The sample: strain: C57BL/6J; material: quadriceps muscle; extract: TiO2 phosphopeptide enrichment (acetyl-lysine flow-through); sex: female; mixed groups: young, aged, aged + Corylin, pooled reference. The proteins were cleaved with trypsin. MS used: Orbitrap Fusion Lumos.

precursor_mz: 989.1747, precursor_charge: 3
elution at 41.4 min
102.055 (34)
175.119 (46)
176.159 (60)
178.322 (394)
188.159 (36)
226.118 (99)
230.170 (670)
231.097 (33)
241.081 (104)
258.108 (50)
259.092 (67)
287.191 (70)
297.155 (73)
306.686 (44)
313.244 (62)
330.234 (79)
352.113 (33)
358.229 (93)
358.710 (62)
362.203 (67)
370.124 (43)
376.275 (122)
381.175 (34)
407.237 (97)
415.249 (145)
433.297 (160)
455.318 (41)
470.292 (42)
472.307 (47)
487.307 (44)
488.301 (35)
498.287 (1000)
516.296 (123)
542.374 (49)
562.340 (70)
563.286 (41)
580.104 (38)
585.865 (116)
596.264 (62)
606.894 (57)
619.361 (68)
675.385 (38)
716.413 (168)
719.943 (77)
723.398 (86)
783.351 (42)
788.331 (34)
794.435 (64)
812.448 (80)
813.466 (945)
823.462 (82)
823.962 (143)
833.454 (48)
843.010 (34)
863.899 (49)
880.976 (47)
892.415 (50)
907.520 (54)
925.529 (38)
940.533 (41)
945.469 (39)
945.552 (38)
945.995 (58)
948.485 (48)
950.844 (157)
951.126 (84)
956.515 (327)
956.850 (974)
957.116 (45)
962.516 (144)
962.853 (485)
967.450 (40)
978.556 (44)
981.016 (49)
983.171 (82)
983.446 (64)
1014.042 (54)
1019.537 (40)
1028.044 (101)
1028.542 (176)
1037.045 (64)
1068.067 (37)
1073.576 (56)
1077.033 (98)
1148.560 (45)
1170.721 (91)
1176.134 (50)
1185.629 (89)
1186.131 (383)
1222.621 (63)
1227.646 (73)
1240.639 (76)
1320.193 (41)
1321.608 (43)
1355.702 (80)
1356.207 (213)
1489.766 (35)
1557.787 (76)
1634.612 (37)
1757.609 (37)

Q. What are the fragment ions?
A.
102.055,imm(E)
226.118,internal PQ
230.170,cleaved tag
231.097,internal TE
287.191,b1
297.155,internal PQA
330.234,a2
358.229,b2
358.710,y5(2+)
376.275,y1
381.175,internal PPGE
407.237,y6(2+)
415.249,b3
433.297,y2
455.318,internal K[TMT6plex]P
487.307,internal EK[TMT6plex]
498.287,b4-98
562.340,y3
585.865,y7(2+)
596.264,b4
619.361,y4
675.385,internal STEK[TMT6plex]
716.413,y5
723.398,b6-98
794.435,b7-98
813.466,y6
823.462,y12(2+)
823.962,y12(2+)+i
880.976,y13(2+)
892.415,b7
907.520,b8-98
956.515,precursor-98(3+)
956.850,precursor-98(3+)+i
978.556,b9-98
981.016,y15(2+)
983.171,precursor-18(3+)
1028.044,b17-98(2+)
1028.542,y16-18(2+)
1077.033,b17(2+)
1170.721,y7
1185.629,y19(2+)
1222.621,b11-98

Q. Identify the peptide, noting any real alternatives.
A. [TMT6plex]-GAGT[Phospho]PQALAEDSASTEK[TMT6plex]PPGEGK[TMT6plex] - near certain

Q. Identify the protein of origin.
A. Heat shock protein beta-3 (Hspb3, Q9QZ57), residues 50 to 72.